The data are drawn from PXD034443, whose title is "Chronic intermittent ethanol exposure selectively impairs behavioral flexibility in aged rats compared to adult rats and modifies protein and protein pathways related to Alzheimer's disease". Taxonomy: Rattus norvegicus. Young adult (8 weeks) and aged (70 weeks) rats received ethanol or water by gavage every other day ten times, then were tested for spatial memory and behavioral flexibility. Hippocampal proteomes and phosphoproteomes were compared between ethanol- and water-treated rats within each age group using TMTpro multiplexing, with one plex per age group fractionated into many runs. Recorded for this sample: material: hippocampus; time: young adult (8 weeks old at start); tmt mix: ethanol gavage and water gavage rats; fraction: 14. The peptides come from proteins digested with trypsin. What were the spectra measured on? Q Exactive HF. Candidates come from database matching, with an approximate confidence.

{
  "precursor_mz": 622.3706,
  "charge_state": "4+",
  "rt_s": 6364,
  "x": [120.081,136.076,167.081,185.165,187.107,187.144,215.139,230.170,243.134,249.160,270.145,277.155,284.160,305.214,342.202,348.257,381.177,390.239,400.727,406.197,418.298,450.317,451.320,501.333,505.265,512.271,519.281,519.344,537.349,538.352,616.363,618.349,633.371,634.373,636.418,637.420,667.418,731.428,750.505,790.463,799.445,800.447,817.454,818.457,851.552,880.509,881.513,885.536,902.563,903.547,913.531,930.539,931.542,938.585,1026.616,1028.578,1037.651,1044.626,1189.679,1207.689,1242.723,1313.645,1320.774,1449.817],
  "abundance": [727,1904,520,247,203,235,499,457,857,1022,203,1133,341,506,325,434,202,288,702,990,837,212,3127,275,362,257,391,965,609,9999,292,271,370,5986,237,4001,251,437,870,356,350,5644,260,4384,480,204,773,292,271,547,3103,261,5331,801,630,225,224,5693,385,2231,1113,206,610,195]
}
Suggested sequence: (tmtpro)-LTDPSLLYLEVSTLVSK(tmtpro)
Chance of being right: 0.99
Chemical formula: C102[13C]14H194N20[15N]4O34 | Explained intensity: 87% | Cleavages seen: 16 of 16 | Protein match: Exocyst complex component 3 (Exoc3, Q62825) | Species: Rattus norvegicus | Observed mass: 2485.453 Da
What each peak is:
imm. Y 136.076
int(VS) 187.107
int(TL-CO) 187.144
int(TL) 215.139
int(LE) 243.134
int(LY-CO) 249.160
int(LY) 277.155
tag ion 305.214
int(LEV) 342.202
int(LLY) 390.239
int(YLE) 406.197
b1+ 418.298
y1+ 451.320
b2-H2O+ 501.333
int(YLEV) 505.265
int(LYLE) 519.281
b2+ 519.344
y2+ 538.352
b3-H2O+ 616.363
b3+ 634.373
y3+ 637.420
b4+ 731.428
y4+ 750.505
a5+ 790.463
b5-H2O+ 800.447
b5+ 818.457
y5+ 851.552
a6+ 903.547
b6-H2O+ 913.531
b6+ 931.542
y6+ 938.585
b7-H2O+ 1026.616
y7+ 1037.651
b7+ 1044.626
b8-H2O+ 1189.679
b8+ 1207.689
b9+ 1320.774
b10+ 1449.817